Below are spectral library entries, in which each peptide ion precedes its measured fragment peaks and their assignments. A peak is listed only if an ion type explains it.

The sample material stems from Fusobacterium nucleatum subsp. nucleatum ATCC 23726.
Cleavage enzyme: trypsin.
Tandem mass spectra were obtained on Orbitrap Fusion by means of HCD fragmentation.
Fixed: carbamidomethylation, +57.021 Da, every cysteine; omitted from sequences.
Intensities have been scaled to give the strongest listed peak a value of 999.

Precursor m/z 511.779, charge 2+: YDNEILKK
129.102 [217] (y1-18);
130.086 [70] (y1-17);
136.075 [999] (imm(Y));
147.113 [121] (y1);
216.098 [22] (internal-NE-28);
226.081 [13] (internal-NE-18);
230.078 [37] (internal-DN);
242.186 [95] (internal-LK);
243.134 [18] (internal-EI);
244.093 [87] (internal-NE);
251.103 [158] (a2);
257.197 [37] (y2-18);
275.208 [167] (y2);
279.098 [121] (b2);
357.178 [121] (internal-NEI);
359.120 [135] (internal-DNE);
372.734 [25] (y6^2);
388.293 [118] (y3);
393.141 [38] (b3);
430.248 [30] (y7^2);
470.261 [25] (internal-NEIL);
472.207 [88] (internal-DNEI);
501.377 [80] (y4);
503.267 [14] (parent-17^2);
505.159 [17] (b4-17);
522.183 [60] (b4);
607.273 [15] (a5);
612.408 [18] (y5-18);
630.418 [50] (y5);
635.273 [17] (b5);
727.436 [28] (y6-17);
744.460 [179] (y6);
841.478 [19] (y7-18);
842.463 [49] (y7-17);
859.487 [233] (y7)
Assignment confidence: near certain, 99%

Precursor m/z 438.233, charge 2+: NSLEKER
112.088 [37] (imm(R-17));
158.094 [61] (y1-17);
173.131 [136] (internal-SL-28);
174.089 [293] (a2);
175.121 [359] (y1);
184.074 [99] (b2-18);
185.058 [34] (b2-17);
201.125 [57] (internal-SL);
202.085 [310] (b2);
297.160 [160] (b3-18);
315.171 [255] (b3);
543.298 [62] (y4-18);
544.286 [74] (y4-17);
561.308 [999] (y4);
674.394 [414] (y5);
743.412 [30] (y6-18);
761.427 [116] (y6)
Assignment confidence: very likely, 90%

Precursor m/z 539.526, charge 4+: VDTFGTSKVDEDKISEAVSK
187.110 [452] (a2);
189.089 [338] (internal-TS);
215.105 [535] (b2);
216.137 [280] (y2-18);
217.085 [273] (internal-DT);
221.131 [886] (internal-TF-28);
234.148 [636] (y2);
249.126 [127] (internal-TF);
288.123 [203] (internal-SEA);
333.218 [144] (y3);
404.252 [166] (y4);
533.289 [146] (y5);
544.288 [120] (y10-18^2);
564.968 [250] (y16^3);
610.811 [126] (y11^2);
613.991 [285] (y17^3);
620.333 [999] (y6);
647.671 [148] (y18^3);
660.348 [180] (y12^2);
686.019 [127] (y19^3);
724.393 [117] (y13^2);
733.417 [611] (y7);
767.914 [220] (y14^2);
818.428 [230] (y15^2);
837.941 [204] (y16-18^2);
846.945 [892] (y16^2);
903.446 [177] (b17-17^2);
920.480 [325] (y17^2);
1220.609 [234] (y11);
1319.677 [141] (y12)
Assignment confidence: near certain, 99%